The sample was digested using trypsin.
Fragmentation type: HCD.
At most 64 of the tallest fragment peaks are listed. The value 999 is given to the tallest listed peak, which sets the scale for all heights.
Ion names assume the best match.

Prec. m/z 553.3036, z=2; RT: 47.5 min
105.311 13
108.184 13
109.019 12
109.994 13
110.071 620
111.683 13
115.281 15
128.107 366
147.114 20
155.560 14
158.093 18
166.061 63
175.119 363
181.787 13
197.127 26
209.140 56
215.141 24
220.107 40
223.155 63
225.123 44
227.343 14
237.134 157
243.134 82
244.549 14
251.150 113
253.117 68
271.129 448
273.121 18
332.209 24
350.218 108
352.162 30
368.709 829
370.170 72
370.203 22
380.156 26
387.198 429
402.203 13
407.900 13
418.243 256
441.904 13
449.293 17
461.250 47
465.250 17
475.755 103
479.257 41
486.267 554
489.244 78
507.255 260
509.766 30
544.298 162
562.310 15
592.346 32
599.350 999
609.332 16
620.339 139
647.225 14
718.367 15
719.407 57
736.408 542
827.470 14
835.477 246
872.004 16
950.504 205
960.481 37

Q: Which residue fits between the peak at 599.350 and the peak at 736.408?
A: Here the gap is 137.058, a match for histidine (H) with its residue mass of 137.059.

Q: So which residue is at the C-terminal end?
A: Residue: arginine (R).

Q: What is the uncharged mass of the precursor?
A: 1104.593 Da, where the mass equals 2 times (m/z − 1.00728).

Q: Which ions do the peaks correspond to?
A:
Imm-H: 110.071
a1: 128.107
y1-NH3: 158.093
y1: 175.119
int(VP): 197.127
int(VH-CO): 209.140
int(HL-CO): 223.155
int(VH): 237.134
a2: 243.134
int(HL): 251.150
b2-H2O: 253.117
b2: 271.129
y2-NH3: 273.121
int(VHL): 350.218
int(DVH): 352.162
y6++: 368.709
y3-NH3: 370.170
y3: 387.198
y7++: 418.243
y8++: 475.755
a4: 479.257
y4: 486.267
b4-H2O: 489.244
b4: 507.255
precursor-H2O++: 544.298
a5: 592.346
y5: 599.350
b5: 620.339
b6: 719.407
y6: 736.408
y7: 835.477
y8: 950.504

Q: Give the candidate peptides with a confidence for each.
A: (ac)-IDVHLVPDR
Confidence: 99%

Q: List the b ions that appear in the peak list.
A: b2, b4, b5 and b6.

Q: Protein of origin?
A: Complement factor H (CFH, P08603), residues 574 to 582.

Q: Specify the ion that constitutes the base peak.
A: The signal at m/z 599.350 corresponds to y5, namely the last 5 residues (LVPDR), charge 1+.

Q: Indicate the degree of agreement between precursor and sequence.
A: The error is -0.1 ppm, given a calculated m/z of 553.3037.